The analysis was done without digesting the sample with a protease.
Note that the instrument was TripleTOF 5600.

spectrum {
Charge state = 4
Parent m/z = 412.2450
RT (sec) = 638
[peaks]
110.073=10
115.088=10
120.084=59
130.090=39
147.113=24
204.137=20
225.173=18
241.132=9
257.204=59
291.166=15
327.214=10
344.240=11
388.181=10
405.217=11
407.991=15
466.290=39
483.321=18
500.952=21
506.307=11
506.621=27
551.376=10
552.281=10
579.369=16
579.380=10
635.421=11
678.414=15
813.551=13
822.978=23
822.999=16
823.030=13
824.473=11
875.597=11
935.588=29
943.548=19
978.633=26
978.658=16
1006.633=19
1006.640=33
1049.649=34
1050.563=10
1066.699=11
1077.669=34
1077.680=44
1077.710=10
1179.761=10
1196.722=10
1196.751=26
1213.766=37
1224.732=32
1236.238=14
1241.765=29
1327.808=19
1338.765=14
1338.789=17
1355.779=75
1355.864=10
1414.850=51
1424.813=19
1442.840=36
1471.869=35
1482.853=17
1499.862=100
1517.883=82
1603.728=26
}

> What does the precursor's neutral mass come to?
1644.951 Da, from (m/z − 1.00728) × 4.

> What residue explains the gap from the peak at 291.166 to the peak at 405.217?
The distance between the peaks is 114.051, which fits the residue mass of asparagine (N), 114.043.

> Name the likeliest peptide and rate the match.
  RIGRLVTRAAFNSGK - 0.99

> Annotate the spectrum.
| m/z | ion |
|---|---|
| 130.090 | y1-NH3 |
| 147.113 | y1 |
| 204.137 | y2 |
| 291.166 | y3 |
| 327.214 | b3 |
| 388.181 | y4-NH3 |
| 405.217 | y4 |
| 407.991 | parent-NH3 4+ |
| 466.290 | b4-NH3 |
| 483.321 | b4 |
| 552.281 | y5 |
| 579.369 | b5-NH3 |
| 678.414 | b12 2+ |
| 935.588 | b8-NH3 |
| 1006.633 | b9-NH3 |
| 1050.563 | y10 |
| 1077.669 | b10-NH3 |
| 1213.766 | a11 |
| 1224.732 | b11-NH3 |
| 1241.765 | b11 |
| 1327.808 | a12 |
| 1338.765 | b12-NH3 |
| 1355.779 | b12 |
| 1414.850 | a13 |
| 1424.813 | b13-H2O |
| 1442.840 | b13 |
| 1471.869 | y14-H2O |
| 1482.853 | b14-NH3 |
| 1499.862 | b14 |